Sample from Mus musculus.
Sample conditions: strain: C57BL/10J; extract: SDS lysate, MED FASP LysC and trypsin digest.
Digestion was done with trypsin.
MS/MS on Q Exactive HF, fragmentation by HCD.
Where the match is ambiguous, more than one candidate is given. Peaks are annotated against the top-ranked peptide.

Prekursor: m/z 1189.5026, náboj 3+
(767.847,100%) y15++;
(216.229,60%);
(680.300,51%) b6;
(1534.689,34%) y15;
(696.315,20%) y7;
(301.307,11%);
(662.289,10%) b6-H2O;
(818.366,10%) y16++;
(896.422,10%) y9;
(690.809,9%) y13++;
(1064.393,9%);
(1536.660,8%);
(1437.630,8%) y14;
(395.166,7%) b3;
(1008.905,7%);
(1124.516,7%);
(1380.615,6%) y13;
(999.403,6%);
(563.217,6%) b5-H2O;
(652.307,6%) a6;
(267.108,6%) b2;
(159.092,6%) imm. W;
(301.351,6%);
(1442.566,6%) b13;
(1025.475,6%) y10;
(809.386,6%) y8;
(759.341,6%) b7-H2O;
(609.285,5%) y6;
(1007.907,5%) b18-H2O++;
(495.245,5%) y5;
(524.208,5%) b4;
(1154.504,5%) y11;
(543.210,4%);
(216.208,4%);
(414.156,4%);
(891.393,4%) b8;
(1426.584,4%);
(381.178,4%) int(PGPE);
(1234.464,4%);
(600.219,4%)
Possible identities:
1) EHQEGVPNSDEGYWDSTTPGPEEESISNSSSSK - 0.99
Modified residues: none
Chemical formula: C147H216N40O64
Monoisotopic mass: 3565.4877 Da
Precursor error: -0.5 ppm
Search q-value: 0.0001
Protein: APC membrane recruitment protein 2 (Amer2, Q8CCJ4)
Residues: 513-545
Species: Mus musculus
Measured neutral mass: 3565.486 Da
Order not fixed by the main ion series: E1-H2, G5-V6, P7-N8, S9-Y13, W14-T17, P21-E22, S29-K33